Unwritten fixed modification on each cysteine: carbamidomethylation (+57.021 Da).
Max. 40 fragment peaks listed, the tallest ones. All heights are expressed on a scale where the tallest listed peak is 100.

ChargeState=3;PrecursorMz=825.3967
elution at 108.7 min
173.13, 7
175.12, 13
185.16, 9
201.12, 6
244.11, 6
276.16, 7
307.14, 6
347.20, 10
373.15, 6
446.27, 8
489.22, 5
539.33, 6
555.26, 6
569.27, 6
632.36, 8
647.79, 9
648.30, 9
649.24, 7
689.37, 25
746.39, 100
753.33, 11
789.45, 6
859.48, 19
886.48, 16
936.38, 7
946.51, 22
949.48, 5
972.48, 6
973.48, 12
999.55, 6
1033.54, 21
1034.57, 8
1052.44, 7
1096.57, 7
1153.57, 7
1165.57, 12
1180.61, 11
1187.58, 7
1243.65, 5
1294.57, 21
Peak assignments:
m/z 175.12: y_1
m/z 276.16: y_2
m/z 347.20: y_3
m/z 446.27: y_4
m/z 632.36: y_5
m/z 689.37: y_6
m/z 746.39: y_7
m/z 859.48: y_8
m/z 946.51: y_9
m/z 1033.54: y_10
m/z 1180.61: y_11
m/z 753.33: b_7
m/z 1052.44: b_10
m/z 1294.57: b_12
m/z 647.79: b_12++
m/z 173.13: internal SL-CO
m/z 201.12: internal SL
m/z 244.11: internal GW
m/z 648.30: b_12++ 13C
Sequence: GLCVGHEPDSLEFSSLGGWVATR
Conf.: 0.99
Formula: C108H164N30O35S; Theoretical neutral mass: 2473.1696 Da; Explained intensity: 67%; Bonds covered: 13 of 22; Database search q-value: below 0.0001; Protein: Alkylglycerone-phosphate synthase (NEMVEDRAFT_v1g240794, A7RUJ7); Protein's organism: Nematostella vectensis; Neutral mass: 2473.168 Da

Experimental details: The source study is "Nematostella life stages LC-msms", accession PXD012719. Organism(s): Nematostella vectensis. The proteins had been digested by trypsin. The instrument in this experiment was Q Exactive; ions were fragmented by HCD.